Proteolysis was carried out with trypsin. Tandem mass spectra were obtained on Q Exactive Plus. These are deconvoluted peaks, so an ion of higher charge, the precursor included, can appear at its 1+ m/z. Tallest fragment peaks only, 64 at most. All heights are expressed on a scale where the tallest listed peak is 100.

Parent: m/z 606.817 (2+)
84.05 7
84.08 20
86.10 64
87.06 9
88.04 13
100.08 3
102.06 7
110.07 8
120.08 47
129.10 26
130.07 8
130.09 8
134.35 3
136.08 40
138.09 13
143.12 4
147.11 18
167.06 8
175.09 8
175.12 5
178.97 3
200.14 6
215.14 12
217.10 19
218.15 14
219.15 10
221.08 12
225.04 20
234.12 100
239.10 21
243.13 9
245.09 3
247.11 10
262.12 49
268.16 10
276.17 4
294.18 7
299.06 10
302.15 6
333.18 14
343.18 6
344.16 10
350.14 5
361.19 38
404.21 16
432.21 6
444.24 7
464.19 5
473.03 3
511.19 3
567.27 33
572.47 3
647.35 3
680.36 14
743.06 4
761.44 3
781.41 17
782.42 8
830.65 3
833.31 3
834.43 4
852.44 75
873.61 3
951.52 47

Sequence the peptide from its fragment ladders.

Precursor neutral mass is 1211.619 Da (m/z 606.817, charge state 2+).

The y series is read from the C-terminus and starts from water plus a proton (19.018):
y1 147.11: +128.09 = K
y2 218.15: +71.04 = A
y3 333.18: +115.03 = D
y4 404.21: +71.03 = A
y5 567.27: +163.06 = Y
y6 680.36: +113.09 = L/I
y7 781.41: +101.05 = T
y8 852.44: +71.03 = A
y9 951.52: +99.08 = V
From the end of the y ladder to the whole peptide (MH+): 261.11 = perhaps F + N (order unknown)

We read the b series from the N-terminus, starting from a proton (1.007):
b2 262.12: +261.11 = perhaps F + N (order unknown)
b3 361.19: +99.07 = V

Partial sequence: [261.11 Da]VATLYADAK. L is written for L/I.

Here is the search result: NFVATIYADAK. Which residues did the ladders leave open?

261.11 Da is NF, whose residues add up to 261.111.
Total: 1211.619 Da calculated, 1211.619 Da from the precursor.

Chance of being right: 99%
Peak assignments: y1 (147.11); y2 (218.15); y3 (333.18); y4 (404.21); y5 (567.27); y6 (680.36); y7 (781.41); y8 (852.44); y9 (951.52); b2 (262.12); b3 (361.19); y1-H2O (129.10); y1-NH3 (130.09); y2-H2O (200.14); y8-H2O (834.43); b2-NH3 (245.09); b3-H2O (343.18); b3-NH3 (344.16); a1 (87.06); a2 (234.12); internal TI (215.14); internal YAD (350.14); imm. K-NH3 (84.08); imm. L/I (86.10); imm. D (88.04); imm. F (120.08); imm. Y (136.08)